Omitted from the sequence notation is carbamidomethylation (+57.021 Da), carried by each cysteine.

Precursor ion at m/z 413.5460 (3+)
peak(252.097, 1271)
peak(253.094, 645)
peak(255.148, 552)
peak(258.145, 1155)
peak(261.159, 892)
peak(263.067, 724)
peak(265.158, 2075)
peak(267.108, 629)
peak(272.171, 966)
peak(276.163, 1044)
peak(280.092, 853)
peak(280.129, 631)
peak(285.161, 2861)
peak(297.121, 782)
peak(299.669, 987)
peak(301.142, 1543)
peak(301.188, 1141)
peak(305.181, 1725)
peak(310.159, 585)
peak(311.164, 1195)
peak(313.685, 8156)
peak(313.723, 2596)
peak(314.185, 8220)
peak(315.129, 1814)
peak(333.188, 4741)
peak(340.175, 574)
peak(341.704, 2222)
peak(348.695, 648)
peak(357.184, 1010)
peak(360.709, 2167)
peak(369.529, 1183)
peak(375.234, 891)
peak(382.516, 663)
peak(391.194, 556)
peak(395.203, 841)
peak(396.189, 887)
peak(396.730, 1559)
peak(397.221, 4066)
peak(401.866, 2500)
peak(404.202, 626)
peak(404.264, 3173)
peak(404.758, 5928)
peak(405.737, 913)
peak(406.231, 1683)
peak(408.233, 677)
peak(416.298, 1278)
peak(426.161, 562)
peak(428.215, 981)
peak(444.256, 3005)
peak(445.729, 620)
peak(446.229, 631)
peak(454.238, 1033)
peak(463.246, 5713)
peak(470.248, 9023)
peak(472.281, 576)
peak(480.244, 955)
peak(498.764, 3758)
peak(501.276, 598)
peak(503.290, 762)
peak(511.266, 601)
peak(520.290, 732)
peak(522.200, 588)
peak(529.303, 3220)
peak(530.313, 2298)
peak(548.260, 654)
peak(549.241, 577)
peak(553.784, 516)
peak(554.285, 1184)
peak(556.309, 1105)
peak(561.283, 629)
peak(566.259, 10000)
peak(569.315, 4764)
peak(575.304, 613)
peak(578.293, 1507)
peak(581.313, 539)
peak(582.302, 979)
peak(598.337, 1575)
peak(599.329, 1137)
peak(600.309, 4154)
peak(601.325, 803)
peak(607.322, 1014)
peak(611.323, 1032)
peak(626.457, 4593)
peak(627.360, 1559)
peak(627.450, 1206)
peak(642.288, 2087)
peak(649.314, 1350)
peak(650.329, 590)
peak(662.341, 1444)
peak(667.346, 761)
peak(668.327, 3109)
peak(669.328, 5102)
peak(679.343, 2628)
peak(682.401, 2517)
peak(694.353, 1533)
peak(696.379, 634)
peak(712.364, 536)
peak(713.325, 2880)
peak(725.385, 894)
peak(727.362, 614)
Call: NQADQLVHGTR (secure)
Mods: none
Formula: C50H83N19O18
Theoretical neutral mass: 1237.6163 Da
Error: -0.1 ppm
Share of listed intensity explained: 27%
Bonds covered: 7 of 10
Observed mass: 1237.616 Da
Interpreted peaks: 285.161: y5++, 297.121: b3-NH3, 315.129: internal-QAD, 333.188: y3, 341.704: y6++, 395.203: internal-VHGT, 396.730: y7-H2O++, 397.221: y7-NH3++, 405.737: y7++, 428.215: internal-ADQL, 454.238: y8-H2O++, 463.246: y8++, 470.248: y4, 498.764: y9++, 553.784: y10-H2O++, 554.285: y10-NH3++, 569.315: y5, 682.401: y6

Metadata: The proteins had been digested by trypsin. Acquisition: HCD on Orbitrap Exploris 480.